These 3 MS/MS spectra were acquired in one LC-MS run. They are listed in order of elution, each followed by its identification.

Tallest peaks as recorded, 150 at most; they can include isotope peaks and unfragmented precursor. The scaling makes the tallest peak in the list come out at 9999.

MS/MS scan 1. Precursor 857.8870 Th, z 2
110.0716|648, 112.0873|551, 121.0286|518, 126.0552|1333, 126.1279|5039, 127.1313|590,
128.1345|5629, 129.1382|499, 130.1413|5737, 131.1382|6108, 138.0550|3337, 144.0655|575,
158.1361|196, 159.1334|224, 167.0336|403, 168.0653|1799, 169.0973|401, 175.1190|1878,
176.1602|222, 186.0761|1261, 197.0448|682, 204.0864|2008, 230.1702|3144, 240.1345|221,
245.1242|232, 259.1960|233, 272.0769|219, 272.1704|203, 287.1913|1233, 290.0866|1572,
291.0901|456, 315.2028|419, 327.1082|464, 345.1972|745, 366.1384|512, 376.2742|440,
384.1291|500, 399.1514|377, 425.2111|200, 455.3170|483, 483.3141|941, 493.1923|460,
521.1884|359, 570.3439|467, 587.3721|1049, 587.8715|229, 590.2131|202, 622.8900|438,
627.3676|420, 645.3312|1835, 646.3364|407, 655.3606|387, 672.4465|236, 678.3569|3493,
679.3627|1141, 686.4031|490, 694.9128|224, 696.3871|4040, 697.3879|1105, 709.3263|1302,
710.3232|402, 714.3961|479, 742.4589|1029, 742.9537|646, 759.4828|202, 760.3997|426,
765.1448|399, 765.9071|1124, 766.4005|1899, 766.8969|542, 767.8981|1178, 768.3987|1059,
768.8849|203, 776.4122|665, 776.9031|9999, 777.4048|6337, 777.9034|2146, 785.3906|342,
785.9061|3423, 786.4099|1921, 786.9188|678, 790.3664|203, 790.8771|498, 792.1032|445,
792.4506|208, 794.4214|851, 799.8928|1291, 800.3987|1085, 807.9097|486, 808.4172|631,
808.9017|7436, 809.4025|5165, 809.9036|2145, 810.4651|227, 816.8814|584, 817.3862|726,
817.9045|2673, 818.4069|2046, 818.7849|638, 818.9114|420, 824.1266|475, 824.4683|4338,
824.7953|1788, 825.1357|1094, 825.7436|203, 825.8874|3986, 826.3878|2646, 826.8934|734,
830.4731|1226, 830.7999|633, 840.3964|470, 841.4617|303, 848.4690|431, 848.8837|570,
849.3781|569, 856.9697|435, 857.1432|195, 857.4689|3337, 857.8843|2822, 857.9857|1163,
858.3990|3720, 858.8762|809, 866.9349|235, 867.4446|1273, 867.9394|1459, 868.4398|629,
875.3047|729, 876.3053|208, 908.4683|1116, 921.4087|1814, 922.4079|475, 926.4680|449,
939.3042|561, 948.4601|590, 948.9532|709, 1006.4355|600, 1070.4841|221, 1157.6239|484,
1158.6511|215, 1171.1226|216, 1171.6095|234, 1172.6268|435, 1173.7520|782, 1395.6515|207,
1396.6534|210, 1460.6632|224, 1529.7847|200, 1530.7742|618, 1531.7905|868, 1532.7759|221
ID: [TMT6plex]-GPVSGS[Phospho]PDSM[Oxidation]NVSR
Posterior probability: 99%
Calculated monoisotopic mass: 1713.7596 Da
Cleavages seen: 7 of 13
Assigned peaks: 808.9017: precursor-H3PO4++ | 131.1382: reporter ion | 130.1413: reporter ion | 128.1345: reporter ion | 809.4025: precursor-H3PO4++ isotope | 126.1279: reporter ion | 696.3871: b6-H3PO4 | 825.8874: precursor-CH4SO++ | 230.1702: whole tag | 857.8843: precursor++ | 826.3878: precursor-CH4SO++ isotope | 809.9036: precursor-H3PO4++ 2nd isotope | 175.1190: y1 | 645.3312: y6-CH4SO | 921.4087: y8 | 709.3263: y6 | 287.1913: b1 | 908.4683: b8-H3PO4 | 697.3879: b6-H3PO4 isotope | 483.3141: b3 | 826.8934: precursor-CH4SO++ 2nd isotope | 1006.4355: b8 | 127.1313: reporter ion | 848.8837: precursor-H2O++ | 849.3781: precursor-H2O++ isotope | 112.0873: imm. R-NH3 | 129.1382: reporter ion | 455.3170: a3 | 922.4079: y8 isotope | 570.3439: b4 | 627.3676: b5 | 646.3364: y6-CH4SO isotope | 710.3232: y6 isotope | 259.1960: a1 | 245.1242: y2-NH3

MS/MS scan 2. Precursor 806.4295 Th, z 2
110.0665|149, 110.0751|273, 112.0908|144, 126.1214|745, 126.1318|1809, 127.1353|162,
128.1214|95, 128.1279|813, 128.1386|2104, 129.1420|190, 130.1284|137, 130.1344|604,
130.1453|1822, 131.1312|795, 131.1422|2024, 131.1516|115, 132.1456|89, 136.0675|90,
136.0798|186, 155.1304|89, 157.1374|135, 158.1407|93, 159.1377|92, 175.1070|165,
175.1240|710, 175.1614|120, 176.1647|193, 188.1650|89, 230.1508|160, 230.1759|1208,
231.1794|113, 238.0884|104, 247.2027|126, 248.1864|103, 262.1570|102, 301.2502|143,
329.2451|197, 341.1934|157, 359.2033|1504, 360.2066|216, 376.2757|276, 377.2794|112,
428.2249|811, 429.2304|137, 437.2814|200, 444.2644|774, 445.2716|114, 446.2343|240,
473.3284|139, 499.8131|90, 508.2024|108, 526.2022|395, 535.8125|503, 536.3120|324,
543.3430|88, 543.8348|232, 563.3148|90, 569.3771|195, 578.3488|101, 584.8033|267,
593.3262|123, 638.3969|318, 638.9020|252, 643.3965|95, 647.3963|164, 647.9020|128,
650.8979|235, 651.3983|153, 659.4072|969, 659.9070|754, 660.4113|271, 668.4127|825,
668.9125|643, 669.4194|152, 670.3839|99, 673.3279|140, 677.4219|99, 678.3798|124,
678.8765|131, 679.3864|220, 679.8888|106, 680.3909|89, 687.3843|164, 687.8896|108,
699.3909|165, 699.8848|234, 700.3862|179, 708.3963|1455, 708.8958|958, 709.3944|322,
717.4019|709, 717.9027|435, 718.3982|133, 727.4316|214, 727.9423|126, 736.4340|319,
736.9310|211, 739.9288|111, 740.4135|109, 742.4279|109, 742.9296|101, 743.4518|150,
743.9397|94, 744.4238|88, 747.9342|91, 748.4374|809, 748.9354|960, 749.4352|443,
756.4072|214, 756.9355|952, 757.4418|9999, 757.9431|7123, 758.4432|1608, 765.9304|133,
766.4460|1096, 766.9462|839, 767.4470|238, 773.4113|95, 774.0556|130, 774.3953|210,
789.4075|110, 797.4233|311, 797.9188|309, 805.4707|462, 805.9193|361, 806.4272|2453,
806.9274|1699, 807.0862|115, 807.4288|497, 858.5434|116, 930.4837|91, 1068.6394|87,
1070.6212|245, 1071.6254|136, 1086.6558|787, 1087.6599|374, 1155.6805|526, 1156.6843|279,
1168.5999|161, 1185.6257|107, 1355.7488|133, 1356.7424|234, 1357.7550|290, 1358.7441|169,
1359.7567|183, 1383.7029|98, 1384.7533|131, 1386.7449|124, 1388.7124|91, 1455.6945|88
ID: [TMT6plex]-VDGK[TMT6plex]LDS[Phospho]PSR
Posterior probability: 99%
Calculated monoisotopic mass: 1610.8435 Da
Cleavages seen: 5 of 9
Assigned peaks: 757.4418: precursor-H3PO4++ | 757.9431: precursor-H3PO4++ isotope | 806.4272: precursor++ | 128.1386: reporter ion | 131.1422: reporter ion | 130.1453: reporter ion | 126.1318: reporter ion | 806.9274: precursor++ isotope | 758.4432: precursor-H3PO4++ 2nd isotope | 359.2033: y3 | 128.1279: reporter ion | 428.2249: y4-H3PO4 | 131.1312: reporter ion | 1086.6558: b6 | 444.2644: b2 | 126.1214: reporter ion | 130.1344: reporter ion | 1155.6805: b7-H3PO4 | 535.8125: y8-H3PO4++ | 807.4288: precursor++ 2nd isotope | 526.2022: y4 | 1087.6599: b6 isotope | 536.3120: y8-H3PO4++ isotope | 797.4233: precursor-H2O++ | 797.9188: precursor-H2O++ isotope | 1156.6843: b7-H3PO4 isotope | 584.8033: y8++ | 1070.6212: y8-H3PO4 | 543.8348: b6++ | 360.2066: y3 isotope | 329.2451: b1 | 129.1420: reporter ion | 127.1353: reporter ion | 1168.5999: y8 | 341.1934: y3-H2O | 429.2304: y4-H3PO4 isotope | 130.1284: reporter ion | 1071.6254: y8-H3PO4 isotope | 593.3262: y9-H3PO4++ | 858.5434: b4 | 131.1516: reporter ion | 445.2716: b2 isotope | 1185.6257: y9-H3PO4 | 578.3488: b7-H3PO4++ | 670.3839: b9-H3PO4++ | 128.1214: reporter ion | 643.3965: internal DGK[TMT6plex]L | 132.1456: reporter ion isotope | 1068.6394: b6-H2O

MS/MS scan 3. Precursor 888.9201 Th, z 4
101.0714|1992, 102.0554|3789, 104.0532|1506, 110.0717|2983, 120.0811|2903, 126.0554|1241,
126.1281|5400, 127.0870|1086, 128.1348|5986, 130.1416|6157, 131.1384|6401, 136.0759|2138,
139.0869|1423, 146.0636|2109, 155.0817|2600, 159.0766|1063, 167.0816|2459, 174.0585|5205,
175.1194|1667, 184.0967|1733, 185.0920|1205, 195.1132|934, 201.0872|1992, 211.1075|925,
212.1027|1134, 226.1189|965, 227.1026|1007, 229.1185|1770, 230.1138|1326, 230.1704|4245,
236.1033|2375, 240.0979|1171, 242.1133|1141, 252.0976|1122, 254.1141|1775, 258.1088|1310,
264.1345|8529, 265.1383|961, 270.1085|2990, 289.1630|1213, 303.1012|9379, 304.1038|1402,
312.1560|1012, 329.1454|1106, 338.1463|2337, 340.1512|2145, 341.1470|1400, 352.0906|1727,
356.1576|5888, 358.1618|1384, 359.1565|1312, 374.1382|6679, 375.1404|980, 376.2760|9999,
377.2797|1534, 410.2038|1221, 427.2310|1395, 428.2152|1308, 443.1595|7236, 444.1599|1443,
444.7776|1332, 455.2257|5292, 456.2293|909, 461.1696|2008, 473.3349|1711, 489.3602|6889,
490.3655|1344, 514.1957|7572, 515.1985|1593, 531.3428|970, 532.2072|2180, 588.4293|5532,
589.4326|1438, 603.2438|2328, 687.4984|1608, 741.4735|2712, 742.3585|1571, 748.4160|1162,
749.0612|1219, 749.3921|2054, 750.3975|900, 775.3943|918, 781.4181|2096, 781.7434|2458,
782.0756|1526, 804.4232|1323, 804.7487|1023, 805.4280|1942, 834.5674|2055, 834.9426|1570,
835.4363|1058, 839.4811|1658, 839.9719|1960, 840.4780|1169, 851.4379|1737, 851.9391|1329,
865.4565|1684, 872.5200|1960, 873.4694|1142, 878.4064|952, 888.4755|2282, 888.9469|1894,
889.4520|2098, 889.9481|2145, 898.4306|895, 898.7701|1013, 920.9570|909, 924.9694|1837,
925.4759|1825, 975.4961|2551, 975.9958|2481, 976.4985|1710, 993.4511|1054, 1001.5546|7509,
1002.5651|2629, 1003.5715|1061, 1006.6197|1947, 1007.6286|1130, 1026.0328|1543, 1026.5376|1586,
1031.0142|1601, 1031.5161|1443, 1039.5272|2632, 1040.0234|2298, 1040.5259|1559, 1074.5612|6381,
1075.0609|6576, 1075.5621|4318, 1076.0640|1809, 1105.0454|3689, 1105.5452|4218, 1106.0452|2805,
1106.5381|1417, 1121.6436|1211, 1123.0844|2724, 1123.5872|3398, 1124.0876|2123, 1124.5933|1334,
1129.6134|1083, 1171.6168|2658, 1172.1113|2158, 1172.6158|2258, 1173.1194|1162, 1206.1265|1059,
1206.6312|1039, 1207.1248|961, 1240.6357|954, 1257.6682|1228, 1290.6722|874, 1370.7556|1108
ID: [Acetyl]-MEASAAEQPSS[Phospho]PPPPLGDHC[Carbamidomethyl]IHDGDFVVLK[TMT6plex]
Posterior probability: 85%
Runners-up: [Acetyl]-MEASAAEQPS[Phospho]SPPPPLGDHC[Carbamidomethyl]IHDGDFVVLK[TMT6plex] (5%)
The peaks do not settle the modification site.
Calculated monoisotopic mass: 3551.6305 Da
Cleavages seen: 20 of 29
Assigned peaks, taking the likeliest candidate: 376.2760: y1 | 303.1012: b2 | 514.1957: b5-H2O | 443.1595: b4-H2O | 489.3602: y2 | 374.1382: b3 | 1075.0609: y17++ isotope | 131.1384: reporter ion | 1074.5612: y17++ | 130.1416: reporter ion | 128.1348: reporter ion | 588.4293: y3 | 126.1281: reporter ion | 174.0585: b1 | 1075.5621: y17++ 2nd isotope | 230.1704: whole tag | 102.0554: imm. E | 1123.5872: y18++ isotope | 110.0717: imm. H | 120.0811: imm. F | 1123.0844: y18++ | 1171.6168: y19++ | 167.0816: internal PS-H2O | 603.2438: b6 | 1172.6158: y19++ 2nd isotope | 532.2072: b5 | 1172.1113: y19++ isotope | 1124.0876: y18++ 2nd isotope | 146.0636: a1 | 781.4181: y19+++ | 834.5674: y5 | 749.3921: y18+++ isotope | 461.1696: b4 | 101.0714: imm. Q | 201.0872: internal EA | 1006.6197: y7 | 1076.0640: y17++ 3rd isotope | 352.0906: internal PSS[Phospho] | 687.4984: y4 | 515.1985: b5-H2O isotope | 1026.5376: y16++ isotope | 834.9426: y12++ | 1026.0328: y16++ | 377.2797: y1 isotope | 104.0532: imm. M | 444.1599: b4-H2O isotope | 589.4326: y3 isotope | 304.1038: b2 isotope | 490.3655: y2 isotope | 1124.5933: y18++ 3rd isotope | 230.1138: internal ASA | 359.1565: internal EASA | 258.1088: internal EQ | 749.0612: y18+++ | 1121.6436: y8 | 185.0920: internal PS | 240.0979: internal EQ-H2O | 1173.1194: y19++ 3rd isotope | 212.1027: internal ASA-H2O | 1007.6286: y7 isotope | 329.1454: internal AEQ | 159.0766: internal AS | 1206.1265: y20-H3PO4++ | 1206.6312: y20-H3PO4++ isotope | 898.7701: y22+++ isotope | 375.1404: b3 isotope | 226.1189: internal QP | 1207.1248: y20-H3PO4++ 2nd isotope | 195.1132: internal PP | 920.9570: y14++ | 898.4306: y22+++

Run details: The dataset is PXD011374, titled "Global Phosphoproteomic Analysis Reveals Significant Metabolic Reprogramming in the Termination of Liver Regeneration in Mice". Taxonomy: Mus musculus. The sample: material: liver; extract: phosphopeptides (IMAC enrichment). Protein cleavage by trypsin. Spectra were acquired by HCD fragmentation; the instrument was Q Exactive Plus.